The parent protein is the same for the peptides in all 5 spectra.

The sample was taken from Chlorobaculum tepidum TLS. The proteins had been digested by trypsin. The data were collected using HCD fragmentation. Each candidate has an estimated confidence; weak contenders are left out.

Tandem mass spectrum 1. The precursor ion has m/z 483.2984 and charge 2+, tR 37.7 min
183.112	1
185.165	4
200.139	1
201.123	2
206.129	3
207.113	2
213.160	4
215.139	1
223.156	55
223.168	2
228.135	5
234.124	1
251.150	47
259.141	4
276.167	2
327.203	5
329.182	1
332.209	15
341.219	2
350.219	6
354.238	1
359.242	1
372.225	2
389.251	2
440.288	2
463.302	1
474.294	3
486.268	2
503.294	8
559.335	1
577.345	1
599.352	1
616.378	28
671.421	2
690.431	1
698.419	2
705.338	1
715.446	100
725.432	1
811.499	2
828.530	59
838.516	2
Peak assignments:
- y2 +TR, 276.167
- y3 +L, 389.251
- y4 +N, 503.294
- y5 +I, 616.378
- y6 +V, 715.446
- y7 +L, 828.530
- b2 +HL, 251.150
- b3 +V, 350.219
- b4 +I, 463.302
- b5 +N, 577.345
- b6 +L, 690.431
- y2-NH3, 259.141
- y3-NH3, 372.225
- y4-NH3, 486.268
- y5-NH3, 599.352
- y6-NH3, 698.419
- y7-NH3, 811.499
- b3-H2O, 332.209
- b5-H2O, 559.335
- a2, 223.156
- p-H2O++, 474.294
- internal LV-CO, 185.165
- internal IN-CO, 200.139
- internal LV, 213.160
- internal LT, 215.139
- internal IN, 228.135
- internal VIN, 327.203
- internal NLT, 329.182
- internal INL, 341.219
- internal LVIN, 440.288
Suggested sequence: HLVINLTR (99%)

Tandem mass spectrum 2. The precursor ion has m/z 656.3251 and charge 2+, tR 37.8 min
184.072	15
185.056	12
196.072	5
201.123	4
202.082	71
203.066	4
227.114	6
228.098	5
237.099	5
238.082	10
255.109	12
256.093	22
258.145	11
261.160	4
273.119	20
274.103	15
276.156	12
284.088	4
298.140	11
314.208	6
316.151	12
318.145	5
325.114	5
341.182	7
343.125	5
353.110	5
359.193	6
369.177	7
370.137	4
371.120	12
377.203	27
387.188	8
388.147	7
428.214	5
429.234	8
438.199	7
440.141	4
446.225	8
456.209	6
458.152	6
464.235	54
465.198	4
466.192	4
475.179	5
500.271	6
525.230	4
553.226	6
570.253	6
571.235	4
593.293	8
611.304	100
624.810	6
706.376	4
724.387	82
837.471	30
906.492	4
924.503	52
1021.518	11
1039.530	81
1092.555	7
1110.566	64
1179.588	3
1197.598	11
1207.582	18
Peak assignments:
- y2 +EK, 276.156
- y3 +T, 377.203
- y4 +S, 464.235
- y5 +F, 611.304
- y6 +I, 724.387
- y7 +L, 837.471
- y8 +S, 924.503
- y9 +D, 1039.530
- y10 +A, 1110.566
- y11 +S, 1197.598
- b2 +NS, 202.082
- b3 +A, 273.119
- b4 +D, 388.147
- b5 +S, 475.179
- y2-H2O, 258.145
- y3-H2O, 359.193
- y4-H2O, 446.225
- y5-H2O, 593.293
- y6-H2O, 706.376
- y8-H2O, 906.492
- y9-H2O, 1021.518
- y10-H2O, 1092.555
- y11-H2O, 1179.588
- b2-H2O, 184.072
- b2-NH3, 185.056
- b3-H2O, 255.109
- b3-NH3, 256.093
- b4-H2O, 370.137
- b4-NH3, 371.120
- b5-NH3, 458.152
- b6-H2O, 570.253
- b6-NH3, 571.235
- internal SL, 201.123
- internal DS, 203.066
- internal IF, 261.160
- internal SAD, 274.103
- internal DSL-H2O, 298.140
- internal SLI, 314.208
- internal DSL, 316.151
- internal ADSL, 387.188
- internal DSLI, 429.234
- internal FSTE, 465.198
Suggested sequence: NSADSLIFSTEK (99%)

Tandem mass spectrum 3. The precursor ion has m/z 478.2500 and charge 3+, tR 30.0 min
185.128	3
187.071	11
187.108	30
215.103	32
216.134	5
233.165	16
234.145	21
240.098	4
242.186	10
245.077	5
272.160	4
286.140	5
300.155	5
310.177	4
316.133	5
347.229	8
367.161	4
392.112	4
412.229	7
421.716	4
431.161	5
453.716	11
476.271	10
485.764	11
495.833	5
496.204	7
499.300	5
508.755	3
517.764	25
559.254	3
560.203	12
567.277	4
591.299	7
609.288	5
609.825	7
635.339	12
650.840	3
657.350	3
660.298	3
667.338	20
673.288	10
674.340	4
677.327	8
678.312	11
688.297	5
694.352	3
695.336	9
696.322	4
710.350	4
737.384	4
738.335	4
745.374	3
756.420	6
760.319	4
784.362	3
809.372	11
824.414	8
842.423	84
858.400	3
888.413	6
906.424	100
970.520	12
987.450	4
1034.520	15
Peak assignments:
- y2 +SK, 234.145
- y3 +L, 347.229
- y4 +E, 476.271
- y5 +D, 591.299
- y6 +M[+15.9949], 738.335
- y7 +A, 809.372
- y8 +P, 906.424
- y8++, 453.716
- y9 +K, 1034.520
- y9++, 517.764
- y11++ +AI, 609.825
- y12++ +D, 667.338
- b2 +VD, 215.103
- b3 +A, 286.140
- y2-H2O, 216.134
- y6-CH4SO, 674.340
- y7-CH4SO, 745.374
- y8-CH4SO, 842.423
- y8-H2O, 888.413
- y8-CH4SO++, 421.716
- y9-CH4SO, 970.520
- y9-CH4SO++, 485.764
- y9-H2O++, 508.755
- y12-CH4SO++, 635.339
- a2, 187.108
- internal AI, 185.128
- internal DA, 187.071
- internal IK, 242.186
- internal DE, 245.077
- internal DAI, 300.155
- internal PAM[+15.9949], 316.133
- internal M[+15.9949]DE, 392.112
- internal PAM[+15.9949]D, 431.161
- internal PAM[+15.9949]DE, 560.203
- internal PAM[+15.9949]DEL, 673.288
Suggested sequence: VDAIKPAM[+15.9949]DELSK (99%)

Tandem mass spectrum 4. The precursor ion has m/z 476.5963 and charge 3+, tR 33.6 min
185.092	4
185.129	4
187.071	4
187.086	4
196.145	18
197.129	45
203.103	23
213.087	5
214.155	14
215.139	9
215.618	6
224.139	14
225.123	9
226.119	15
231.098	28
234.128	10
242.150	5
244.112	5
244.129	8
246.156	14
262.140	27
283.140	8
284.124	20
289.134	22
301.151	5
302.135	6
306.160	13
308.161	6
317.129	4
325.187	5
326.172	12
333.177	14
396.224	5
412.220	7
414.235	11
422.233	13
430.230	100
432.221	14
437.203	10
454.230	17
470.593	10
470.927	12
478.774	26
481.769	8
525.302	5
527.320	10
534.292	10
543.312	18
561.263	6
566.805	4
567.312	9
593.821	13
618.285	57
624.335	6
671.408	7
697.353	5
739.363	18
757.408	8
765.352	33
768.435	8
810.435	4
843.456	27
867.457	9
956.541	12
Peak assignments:
- y2 +DK, 262.140
- y3 +A, 333.177
- y4 +P, 430.230
- y4++, 215.618
- y5 +L, 543.312
- y6 +K, 671.408
- y8 +GD, 843.456
- y8++, 422.233
- y9 +L, 956.541
- y9++, 478.774
- y11++ +TE, 593.821
- b2 +QL, 242.150
- y2-H2O, 244.129
- y4-H2O, 412.220
- y5-H2O, 525.302
- y10-H2O++, 534.292
- b2-H2O, 224.139
- b2-NH3, 225.123
- b3-H2O, 325.187
- b3-NH3, 326.172
- b4-H2O, 454.230
- b5-H2O, 567.312
- b6-H2O, 624.335
- b7-H2O, 739.363
- b8-H2O, 867.457
- a2, 214.155
- p-H2O+++, 470.593
- internal AD, 187.071
- internal LT-H2O, 197.129
- internal TE-CO, 203.103
- internal TE-H2O, 213.087
- internal LT, 215.139
- internal TE, 231.098
- internal PAD, 284.124
- internal GDK, 301.151
- internal LGDK, 414.235
- p-H2O+++ iso1, 470.927
Suggested sequence: QLTELGDKLPADK (99%)

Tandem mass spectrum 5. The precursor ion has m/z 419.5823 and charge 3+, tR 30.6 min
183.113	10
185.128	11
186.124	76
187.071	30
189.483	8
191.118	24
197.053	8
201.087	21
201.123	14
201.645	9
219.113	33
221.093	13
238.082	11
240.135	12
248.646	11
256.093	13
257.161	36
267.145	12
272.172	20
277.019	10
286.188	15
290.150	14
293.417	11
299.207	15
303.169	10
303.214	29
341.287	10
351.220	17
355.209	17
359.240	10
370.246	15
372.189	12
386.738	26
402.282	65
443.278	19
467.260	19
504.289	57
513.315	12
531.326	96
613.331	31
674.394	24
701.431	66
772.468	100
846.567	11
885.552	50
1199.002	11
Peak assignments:
- y2 +KR, 303.214
- y3 +V, 402.282
- y3++, 201.645
- y4 +E, 531.326
- y6 +GL, 701.431
- y6++, 351.220
- y7 +A, 772.468
- y7++, 386.738
- y8 +I, 885.552
- y8++, 443.278
- b2 +DA, 187.071
- b4 +GK, 372.189
- b7 +IAG, 613.331
- y2-NH3, 286.188
- y4-H2O, 513.315
- y4-H2O++, 257.161
- b5-H2O, 467.260
- internal IA, 185.128
- internal GK, 186.124
- internal GKI, 299.207
- internal AGKI, 370.246
Suggested sequence: DAGKIAGLEVKR (99%)

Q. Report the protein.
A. Chaperone protein DnaK (dnaK, Q8KEP3).

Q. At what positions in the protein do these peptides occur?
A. DAGKIAGLEVKR (153-164), HLVINLTR (288-295), NSADSLIFSTEK (530-541), QLTELGDKLPADK (542-554), VDAIKPAMDELSK (574-586).

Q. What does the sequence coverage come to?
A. Together they cover 58 out of 633 residues (9%).